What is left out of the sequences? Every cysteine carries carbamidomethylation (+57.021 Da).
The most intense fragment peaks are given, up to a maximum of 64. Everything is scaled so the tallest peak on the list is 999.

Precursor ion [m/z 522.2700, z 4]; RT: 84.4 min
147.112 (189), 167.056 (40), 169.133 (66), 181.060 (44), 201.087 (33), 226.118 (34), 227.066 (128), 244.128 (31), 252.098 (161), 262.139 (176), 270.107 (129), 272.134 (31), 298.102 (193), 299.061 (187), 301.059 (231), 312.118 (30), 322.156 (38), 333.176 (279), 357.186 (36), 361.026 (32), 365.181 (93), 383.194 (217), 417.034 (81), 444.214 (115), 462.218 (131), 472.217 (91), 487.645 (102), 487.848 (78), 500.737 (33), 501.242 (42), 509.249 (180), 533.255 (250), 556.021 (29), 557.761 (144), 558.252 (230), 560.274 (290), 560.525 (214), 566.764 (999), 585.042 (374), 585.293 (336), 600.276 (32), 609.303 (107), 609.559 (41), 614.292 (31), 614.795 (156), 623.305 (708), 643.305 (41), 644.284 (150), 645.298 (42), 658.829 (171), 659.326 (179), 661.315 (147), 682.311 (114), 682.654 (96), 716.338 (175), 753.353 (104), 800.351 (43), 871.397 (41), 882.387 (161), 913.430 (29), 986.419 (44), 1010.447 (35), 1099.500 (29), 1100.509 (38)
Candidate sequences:
1) (ac)-KLDKENAIDRAEQAEADK (confidence 0.45)
2) (ac)-KLDKENALDRAEQAEADK (confidence 0.45)
Mass alone cannot separate the I and L versions.
Peak assignments (first sequence):
147.112 189 y1
167.056 40 n/a
169.133 66 n/a
181.060 44 n/a
201.087 33 int(AE)
226.118 34 n/a
227.066 128 n/a
244.128 31 y2-18
252.098 161 n/a
262.139 176 y2
270.107 129 n/a
272.134 31 int(DR)
298.102 193 n/a
299.061 187 n/a
301.059 231 n/a
312.118 30 n/a
322.156 38 y6-18^2
333.176 279 y3
357.186 36 b9^3
361.026 32 n/a
365.181 93 n/a
383.194 217 n/a
417.034 81 n/a
444.214 115 n/a
462.218 131 y4
472.217 91 int(DRAE)
487.645 102 n/a
487.848 78 n/a
500.737 33 y9-17^2
501.242 42 y9-17^2 isotope
509.249 180 y9^2
533.255 250 y5
556.021 29 n/a
557.761 144 y10-18^2
558.252 230 y10-17^2
560.274 290 n/a
560.525 214 n/a
566.764 999 y10^2
585.042 374 n/a
585.293 336 b15^3
600.276 32 n/a
609.303 107 n/a
609.559 41 n/a
614.292 31 n/a
614.795 156 y11-17^2
623.305 708 y11^2
643.305 41 y6-18
644.284 150 y6-17
645.298 42 n/a
658.829 171 y12^2
659.326 179 y12^2 isotope
661.315 147 y6
682.311 114 n/a
682.654 96 n/a
716.338 175 n/a
753.353 104 n/a
800.351 43 n/a
871.397 41 n/a
882.387 161 n/a
913.430 29 n/a
986.419 44 n/a
1010.447 35 n/a
1099.500 29 n/a
1100.509 38 n/a

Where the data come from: Sample from Homo sapiens. The sample: strain: U2OS; material: whole cell lysate; method: SILAC (light vs heavy arginine), Q Exactive Top10 DDA. These are HCD spectra.